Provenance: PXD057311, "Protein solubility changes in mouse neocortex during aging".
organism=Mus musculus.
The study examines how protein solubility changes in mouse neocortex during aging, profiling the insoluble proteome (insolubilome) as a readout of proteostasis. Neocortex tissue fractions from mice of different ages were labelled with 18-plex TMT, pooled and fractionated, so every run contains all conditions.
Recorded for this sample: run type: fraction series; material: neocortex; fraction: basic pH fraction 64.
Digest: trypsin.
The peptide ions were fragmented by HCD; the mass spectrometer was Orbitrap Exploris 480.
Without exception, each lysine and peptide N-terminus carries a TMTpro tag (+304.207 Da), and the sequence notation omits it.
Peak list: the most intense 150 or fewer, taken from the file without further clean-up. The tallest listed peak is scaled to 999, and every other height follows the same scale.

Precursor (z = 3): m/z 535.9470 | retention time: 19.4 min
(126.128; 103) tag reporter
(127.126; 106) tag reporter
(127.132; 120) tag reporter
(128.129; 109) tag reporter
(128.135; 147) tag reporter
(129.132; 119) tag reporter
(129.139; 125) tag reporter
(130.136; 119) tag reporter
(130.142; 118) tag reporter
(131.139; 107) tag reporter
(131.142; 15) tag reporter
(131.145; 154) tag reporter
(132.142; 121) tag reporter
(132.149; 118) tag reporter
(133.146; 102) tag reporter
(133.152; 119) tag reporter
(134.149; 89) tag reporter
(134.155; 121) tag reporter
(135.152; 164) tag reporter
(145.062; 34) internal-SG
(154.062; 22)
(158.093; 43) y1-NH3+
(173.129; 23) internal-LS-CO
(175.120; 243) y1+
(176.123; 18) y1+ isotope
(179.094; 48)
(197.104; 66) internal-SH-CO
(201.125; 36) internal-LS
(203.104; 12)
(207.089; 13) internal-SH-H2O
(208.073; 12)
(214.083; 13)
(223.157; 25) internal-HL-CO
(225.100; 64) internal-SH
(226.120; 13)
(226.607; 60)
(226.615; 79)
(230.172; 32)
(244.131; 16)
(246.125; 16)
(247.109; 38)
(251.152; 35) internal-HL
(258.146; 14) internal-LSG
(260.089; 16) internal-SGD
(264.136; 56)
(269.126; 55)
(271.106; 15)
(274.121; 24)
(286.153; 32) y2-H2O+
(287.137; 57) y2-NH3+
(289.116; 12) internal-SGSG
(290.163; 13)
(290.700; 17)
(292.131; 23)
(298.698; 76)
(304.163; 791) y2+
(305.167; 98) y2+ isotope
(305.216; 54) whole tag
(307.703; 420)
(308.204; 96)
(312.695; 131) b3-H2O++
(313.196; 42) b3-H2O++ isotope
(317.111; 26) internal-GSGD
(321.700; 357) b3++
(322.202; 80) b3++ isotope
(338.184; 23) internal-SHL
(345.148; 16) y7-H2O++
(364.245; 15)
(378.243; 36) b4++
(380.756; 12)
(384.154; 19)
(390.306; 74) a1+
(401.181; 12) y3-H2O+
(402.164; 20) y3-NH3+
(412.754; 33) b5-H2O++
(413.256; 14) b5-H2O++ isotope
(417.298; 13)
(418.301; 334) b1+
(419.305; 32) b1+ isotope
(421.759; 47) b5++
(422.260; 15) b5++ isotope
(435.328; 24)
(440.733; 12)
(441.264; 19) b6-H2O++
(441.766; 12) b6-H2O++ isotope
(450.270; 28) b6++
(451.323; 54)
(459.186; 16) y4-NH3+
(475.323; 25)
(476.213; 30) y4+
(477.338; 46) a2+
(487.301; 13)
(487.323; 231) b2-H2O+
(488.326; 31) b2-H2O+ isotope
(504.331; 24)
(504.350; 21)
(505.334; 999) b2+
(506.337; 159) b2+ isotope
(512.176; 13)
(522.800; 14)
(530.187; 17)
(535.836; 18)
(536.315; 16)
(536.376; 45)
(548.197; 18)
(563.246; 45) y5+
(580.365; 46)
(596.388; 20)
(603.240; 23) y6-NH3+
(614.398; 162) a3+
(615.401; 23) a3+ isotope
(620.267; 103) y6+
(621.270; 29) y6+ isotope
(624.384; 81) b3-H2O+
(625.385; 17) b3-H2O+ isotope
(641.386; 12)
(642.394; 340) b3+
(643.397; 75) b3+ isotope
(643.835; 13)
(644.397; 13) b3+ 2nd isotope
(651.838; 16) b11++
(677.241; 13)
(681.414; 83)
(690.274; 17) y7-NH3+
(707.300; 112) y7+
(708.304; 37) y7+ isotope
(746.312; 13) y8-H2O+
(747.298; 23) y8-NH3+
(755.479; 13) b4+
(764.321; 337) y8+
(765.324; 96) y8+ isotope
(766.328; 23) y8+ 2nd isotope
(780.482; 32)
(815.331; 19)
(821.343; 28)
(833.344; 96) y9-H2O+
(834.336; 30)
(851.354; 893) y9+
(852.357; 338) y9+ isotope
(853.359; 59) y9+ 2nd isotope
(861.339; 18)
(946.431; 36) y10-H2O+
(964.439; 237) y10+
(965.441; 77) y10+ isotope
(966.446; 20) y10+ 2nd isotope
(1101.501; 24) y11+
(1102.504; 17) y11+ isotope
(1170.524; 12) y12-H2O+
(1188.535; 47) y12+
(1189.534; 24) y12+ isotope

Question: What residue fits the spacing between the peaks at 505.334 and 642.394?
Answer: With a residue mass of 137.059, histidine (H) matches the gap of 137.060.

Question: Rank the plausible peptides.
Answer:
1. ISHLSGSGSGDER	0.99

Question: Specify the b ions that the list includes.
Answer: b1, b2, b3, b4, b5, b6 and b11.

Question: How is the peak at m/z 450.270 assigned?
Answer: The ion b6++ gives the peak at m/z 450.270; it corresponds to the first 6 residues (ISHLSG), charge 2+.

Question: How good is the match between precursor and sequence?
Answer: Compared with the calculated m/z (535.9432), the error amounts to +7.0 ppm.

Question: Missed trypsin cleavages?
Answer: There are none.